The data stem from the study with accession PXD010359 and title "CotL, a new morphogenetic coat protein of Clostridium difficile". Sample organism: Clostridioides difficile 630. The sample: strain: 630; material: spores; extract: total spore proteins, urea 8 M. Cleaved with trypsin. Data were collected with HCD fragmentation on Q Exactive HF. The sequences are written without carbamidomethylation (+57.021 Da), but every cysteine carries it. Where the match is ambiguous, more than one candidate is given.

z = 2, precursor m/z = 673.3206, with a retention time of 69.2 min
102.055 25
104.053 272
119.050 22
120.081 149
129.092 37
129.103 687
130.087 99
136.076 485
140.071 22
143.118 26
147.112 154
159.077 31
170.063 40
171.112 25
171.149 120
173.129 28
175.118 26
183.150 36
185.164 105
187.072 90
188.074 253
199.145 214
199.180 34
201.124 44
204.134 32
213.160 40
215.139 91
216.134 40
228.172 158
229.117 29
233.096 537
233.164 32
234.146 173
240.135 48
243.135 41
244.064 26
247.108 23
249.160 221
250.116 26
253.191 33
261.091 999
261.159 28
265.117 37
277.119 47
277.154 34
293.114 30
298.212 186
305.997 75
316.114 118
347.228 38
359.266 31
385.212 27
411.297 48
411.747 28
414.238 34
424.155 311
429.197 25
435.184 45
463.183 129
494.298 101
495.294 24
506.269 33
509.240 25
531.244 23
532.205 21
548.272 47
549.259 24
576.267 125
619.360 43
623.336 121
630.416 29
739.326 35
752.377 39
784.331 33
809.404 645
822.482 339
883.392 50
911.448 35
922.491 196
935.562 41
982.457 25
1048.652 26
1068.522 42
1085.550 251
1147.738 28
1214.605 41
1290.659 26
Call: MEYIGEEFISK
Probability: 0.99
Other candidates: none found
Modified residues: none
Molecular formula: C61H92N12O20S
Monoisotopic mass: 1344.6272 Da
Precursor error: -0.4 ppm
Intensity explained: 68%
Bonds covered: 10 of 10
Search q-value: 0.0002
Protein match: Cell division GTPase (CD630_20950, Q188G4)
Protein positions: 175-185
Organism: Clostridioides difficile
Observed mass: 1344.627 Da
Peak assignments: {"261.091": "b2", "129.103": "y1-H2O", "809.404": "y7", "233.096": "a2", "136.076": "Imm-Y", "424.155": "b3", "104.053": "Imm-M", "1085.550": "y9", "249.160": "internal-YI-CO", "922.491": "y8", "234.146": "y2", "147.112": "y1", "120.081": "Imm-F", "463.183": "internal-GEEF", "623.336": "y5", "316.114": "internal-GEE", "494.298": "y4", "130.087": "y1-NH3", "187.072": "internal-GE", "277.119": "internal-EF", "201.124": "internal-IS", "1068.522": "y9-NH3", "1214.605": "y10", "216.134": "y2-H2O", "752.377": "y6", "347.228": "y3", "265.117": "internal-EY-CO", "277.154": "internal-YI", "233.164": "internal-FI-CO", "159.077": "internal-GE-CO", "293.114": "internal-EY", "261.159": "internal-FI", "173.129": "internal-IS-CO", "143.118": "internal-IG-CO", "102.055": "Imm-E", "171.112": "internal-IG", "429.197": "internal-IGEE"}